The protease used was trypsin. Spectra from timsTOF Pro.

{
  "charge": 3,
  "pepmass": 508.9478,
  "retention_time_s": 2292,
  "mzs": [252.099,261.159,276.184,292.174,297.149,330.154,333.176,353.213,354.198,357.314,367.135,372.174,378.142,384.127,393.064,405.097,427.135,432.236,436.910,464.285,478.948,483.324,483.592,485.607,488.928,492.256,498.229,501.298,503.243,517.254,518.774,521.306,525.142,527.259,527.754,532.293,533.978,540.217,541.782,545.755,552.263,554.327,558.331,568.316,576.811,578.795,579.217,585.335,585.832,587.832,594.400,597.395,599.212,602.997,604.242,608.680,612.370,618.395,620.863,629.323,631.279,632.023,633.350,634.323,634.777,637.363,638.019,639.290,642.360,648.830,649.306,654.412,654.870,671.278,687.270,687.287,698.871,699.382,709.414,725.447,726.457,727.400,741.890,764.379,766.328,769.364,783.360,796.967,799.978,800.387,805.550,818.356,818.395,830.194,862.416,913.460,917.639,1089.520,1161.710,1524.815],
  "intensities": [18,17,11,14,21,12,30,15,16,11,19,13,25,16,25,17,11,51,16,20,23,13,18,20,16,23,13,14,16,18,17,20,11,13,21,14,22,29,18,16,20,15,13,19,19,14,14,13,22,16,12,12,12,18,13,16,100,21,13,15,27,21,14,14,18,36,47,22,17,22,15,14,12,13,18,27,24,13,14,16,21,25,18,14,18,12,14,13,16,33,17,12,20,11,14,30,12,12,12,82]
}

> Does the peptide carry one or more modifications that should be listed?
Affirmative: carbamidomethylation on C9.

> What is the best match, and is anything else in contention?
AGIKEIILC(+57.02)HENK, probability 0.99

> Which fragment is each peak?
mz,ion
612.37,b6
1524.82,prec
800.39,y6
913.46,y7
687.29,y5
727.40,y12^2
698.87,y11^2
568.32,b10^2
261.16,y2
725.45,b7
353.21,b4-17
783.36,y6-17
527.26,y4

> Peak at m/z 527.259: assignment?
mz=527.259; ion=y4; description=the last 4 residues (HENK), charge 1+

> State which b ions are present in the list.
b6, b7 and b10.